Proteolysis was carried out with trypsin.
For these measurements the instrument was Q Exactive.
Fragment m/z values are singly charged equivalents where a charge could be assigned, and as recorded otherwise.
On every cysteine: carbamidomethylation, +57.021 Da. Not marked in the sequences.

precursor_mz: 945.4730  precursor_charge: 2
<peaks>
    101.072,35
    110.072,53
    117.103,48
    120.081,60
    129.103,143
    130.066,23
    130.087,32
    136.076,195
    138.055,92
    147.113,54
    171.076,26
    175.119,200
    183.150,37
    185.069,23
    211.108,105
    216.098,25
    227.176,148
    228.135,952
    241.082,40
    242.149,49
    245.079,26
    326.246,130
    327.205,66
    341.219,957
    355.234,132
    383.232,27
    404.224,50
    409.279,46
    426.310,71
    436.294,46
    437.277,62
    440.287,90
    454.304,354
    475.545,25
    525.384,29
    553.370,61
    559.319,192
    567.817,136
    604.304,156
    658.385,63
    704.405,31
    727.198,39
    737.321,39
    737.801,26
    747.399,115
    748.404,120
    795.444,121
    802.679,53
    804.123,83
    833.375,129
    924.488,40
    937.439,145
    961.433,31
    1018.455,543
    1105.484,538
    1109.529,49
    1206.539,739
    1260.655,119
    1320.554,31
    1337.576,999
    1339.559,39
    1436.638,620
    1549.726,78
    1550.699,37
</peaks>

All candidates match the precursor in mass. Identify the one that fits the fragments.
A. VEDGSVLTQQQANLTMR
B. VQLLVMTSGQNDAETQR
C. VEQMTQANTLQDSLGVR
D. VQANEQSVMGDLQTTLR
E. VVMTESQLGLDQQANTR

Answer: B

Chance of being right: 99%
Assigned peaks:
175.119: y1
404.224: y3
604.304: y5
833.375: y7
961.433: y8
1018.455: y9
1105.484: y10
1206.539: y11
1337.576: y12
1436.638: y13
1549.726: y14
228.135: b2
341.219: b3
454.304: b4
553.370: b5
1320.554: y12-NH3
211.108: b2-NH3
436.294: b4-H2O
437.277: b4-NH3
426.310: a4
227.176: LL internal
242.149: QL internal
326.246: LLV internal
355.234: QLL internal
101.072: imm. Q